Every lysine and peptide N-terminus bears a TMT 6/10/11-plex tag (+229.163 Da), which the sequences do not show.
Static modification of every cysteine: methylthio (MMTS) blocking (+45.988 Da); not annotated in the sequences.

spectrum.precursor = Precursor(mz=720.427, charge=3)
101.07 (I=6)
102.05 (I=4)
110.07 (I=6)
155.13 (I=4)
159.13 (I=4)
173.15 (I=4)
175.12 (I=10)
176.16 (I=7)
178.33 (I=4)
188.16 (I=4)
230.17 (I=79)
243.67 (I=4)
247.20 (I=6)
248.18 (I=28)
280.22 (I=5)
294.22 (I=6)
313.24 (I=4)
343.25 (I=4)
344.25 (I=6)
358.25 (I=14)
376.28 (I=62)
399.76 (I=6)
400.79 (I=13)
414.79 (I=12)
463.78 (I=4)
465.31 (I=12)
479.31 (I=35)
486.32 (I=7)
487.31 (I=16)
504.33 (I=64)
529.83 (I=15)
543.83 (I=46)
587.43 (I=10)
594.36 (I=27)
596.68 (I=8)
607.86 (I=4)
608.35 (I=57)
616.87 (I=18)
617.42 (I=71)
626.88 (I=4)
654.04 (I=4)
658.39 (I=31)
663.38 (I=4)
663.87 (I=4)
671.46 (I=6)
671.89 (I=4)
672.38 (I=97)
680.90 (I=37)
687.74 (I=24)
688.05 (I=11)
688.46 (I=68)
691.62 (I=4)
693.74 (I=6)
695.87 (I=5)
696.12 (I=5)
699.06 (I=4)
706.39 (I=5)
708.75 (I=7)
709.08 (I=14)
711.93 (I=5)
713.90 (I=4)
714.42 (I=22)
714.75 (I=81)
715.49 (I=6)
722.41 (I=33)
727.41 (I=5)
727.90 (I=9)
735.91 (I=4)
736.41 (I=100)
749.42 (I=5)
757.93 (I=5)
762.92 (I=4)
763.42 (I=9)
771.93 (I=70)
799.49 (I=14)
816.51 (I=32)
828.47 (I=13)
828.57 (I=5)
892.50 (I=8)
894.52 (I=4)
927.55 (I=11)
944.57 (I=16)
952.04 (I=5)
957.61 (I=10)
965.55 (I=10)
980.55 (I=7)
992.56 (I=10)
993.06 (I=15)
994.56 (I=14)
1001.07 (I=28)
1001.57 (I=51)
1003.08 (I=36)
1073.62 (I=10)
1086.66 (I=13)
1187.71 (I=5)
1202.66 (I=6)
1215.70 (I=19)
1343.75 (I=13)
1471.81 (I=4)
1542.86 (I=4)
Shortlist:
  KQLEEEQQALQK - very high
Calculated monoisotopic mass: 2158.2566 Da
Matched intensity: 65%
Protein: Tropomyosin beta chain (Tpm2, P58774)
Protein's organism: Mus musculus
Residues the ladder does not order: none
Fragment ions: {"376.28": "y1+", "504.33": "y2+", "617.42": "y3+", "688.46": "y4+", "816.51": "y5+", "944.57": "y6+", "1073.62": "y7+", "1202.66": "y8+", "587.43": "b1+", "294.22": "b1++", "715.49": "b2+", "358.25": "b2++", "828.57": "b3+", "414.79": "b3++", "957.61": "b4+", "479.31": "b4++", "1086.66": "b5+", "543.83": "b5++", "1215.70": "b6+", "608.35": "b6++", "1343.75": "b7+", "672.38": "b7++", "1471.81": "b8+", "736.41": "b8++", "1542.86": "b9+", "771.93": "b9++", "828.47": "b10++", "892.50": "b11++", "486.32": "y2-H2O+", "487.31": "y2-NH3+", "799.49": "y5-NH3+", "927.55": "y6-NH3+", "663.38": "b7-H2O++", "663.87": "b7-NH3++", "727.41": "b8-H2O++", "727.90": "b8-NH3++", "762.92": "b9-H2O++", "763.42": "b9-NH3++", "1187.71": "a6+", "714.42": "p-H2O+++", "714.75": "p-NH3+++", "101.07": "Imm-Q", "102.05": "Imm-E", "230.17": "tag ion"}

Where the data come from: Taxon: Mus musculus. Recorded for this sample: strain: C57BL/6J; material: quadriceps muscle; extract: TiO2 phosphopeptide enrichment (acetyl-lysine flow-through); sex: male; mixed groups: young, aged, aged + Corylin, pooled reference. Protein cleavage by trypsin. MS/MS acquired on Orbitrap Fusion Lumos.